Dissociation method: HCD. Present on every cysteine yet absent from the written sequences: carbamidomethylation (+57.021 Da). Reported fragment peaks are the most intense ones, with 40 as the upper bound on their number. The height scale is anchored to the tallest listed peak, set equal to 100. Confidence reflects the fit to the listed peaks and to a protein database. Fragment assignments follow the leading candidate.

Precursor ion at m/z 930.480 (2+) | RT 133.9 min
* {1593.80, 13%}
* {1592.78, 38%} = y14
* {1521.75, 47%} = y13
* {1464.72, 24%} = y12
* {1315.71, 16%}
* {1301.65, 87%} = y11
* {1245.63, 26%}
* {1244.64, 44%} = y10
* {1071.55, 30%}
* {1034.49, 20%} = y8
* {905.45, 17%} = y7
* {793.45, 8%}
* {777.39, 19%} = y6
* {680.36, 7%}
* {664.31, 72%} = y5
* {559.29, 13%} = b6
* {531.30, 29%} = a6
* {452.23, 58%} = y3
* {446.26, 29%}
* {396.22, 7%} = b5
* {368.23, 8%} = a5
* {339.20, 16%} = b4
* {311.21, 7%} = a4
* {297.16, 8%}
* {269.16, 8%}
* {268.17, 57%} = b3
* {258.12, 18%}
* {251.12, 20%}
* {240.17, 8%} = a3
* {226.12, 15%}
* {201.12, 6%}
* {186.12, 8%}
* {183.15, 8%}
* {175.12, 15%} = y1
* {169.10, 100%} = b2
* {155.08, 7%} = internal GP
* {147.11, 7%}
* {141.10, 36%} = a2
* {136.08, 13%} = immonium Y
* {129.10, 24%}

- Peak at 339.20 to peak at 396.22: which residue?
  Peak-to-peak difference 57.02; matches glycine (G), residue mass 57.02.

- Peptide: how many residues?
  A total of 17 residues.

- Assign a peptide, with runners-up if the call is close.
  PAVAGYGPIEQLPDYNR
How sure: very likely, 90%

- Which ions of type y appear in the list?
  y1, y3, y5, y6, y7, y8, y10, y11, y12, y13 and y14.